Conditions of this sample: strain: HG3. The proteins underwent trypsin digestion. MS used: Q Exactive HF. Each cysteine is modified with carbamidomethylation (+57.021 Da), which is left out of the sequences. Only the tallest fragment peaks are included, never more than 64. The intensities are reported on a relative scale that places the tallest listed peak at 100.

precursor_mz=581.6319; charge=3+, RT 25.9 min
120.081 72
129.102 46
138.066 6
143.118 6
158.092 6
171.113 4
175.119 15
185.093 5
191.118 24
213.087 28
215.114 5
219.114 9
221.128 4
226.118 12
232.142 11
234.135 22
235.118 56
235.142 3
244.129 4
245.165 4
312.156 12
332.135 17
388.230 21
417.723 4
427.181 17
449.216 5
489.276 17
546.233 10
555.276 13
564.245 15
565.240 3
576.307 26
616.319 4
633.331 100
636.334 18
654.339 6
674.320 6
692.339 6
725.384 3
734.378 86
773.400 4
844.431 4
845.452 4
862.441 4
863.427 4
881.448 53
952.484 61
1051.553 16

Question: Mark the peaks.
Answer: 175.119: y1, 232.142: y2, 388.230: y4, 489.276: y5, 576.307: y6, 633.331: y7, 734.378: y8, 881.448: y9, 952.484: y10, 1051.553: y11, 235.118: b2, 449.216: b4, 564.245: b5, 692.339: b6, 862.441: b8, 158.092: y1-NH3, 215.114: y2-NH3, 863.427: y9-H2O, 332.135: b3-H2O, 546.233: b5-H2O, 674.320: b6-H2O, 773.400: b7-H2O, 844.431: b8-H2O, 143.118: internal VA-CO, 171.113: internal VA, 185.093: internal PD-CO, 191.118: internal AF-CO, 213.087: internal PD, 219.114: internal AF, 244.129: internal DK, 312.156: internal PDV, 427.181: internal PDVD, 555.276: internal PDVDK, 120.081: immonium F

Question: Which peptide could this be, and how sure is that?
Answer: HPDVDKVAFTGSTGVGR, almost certain

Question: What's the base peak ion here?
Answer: m/z 633.331 is y7: the last 7 residues (GSTGVGR), charge 1+.

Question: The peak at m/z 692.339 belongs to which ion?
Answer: That's b6 at m/z 692.339, in other words the first 6 residues (HPDVDK), charge 1+.

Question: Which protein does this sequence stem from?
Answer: Aldehyde dehydrogenase family protein (NMQ05_07535, A0ACD4BA85, Microbacterium maritypicum), residues 225 to 241.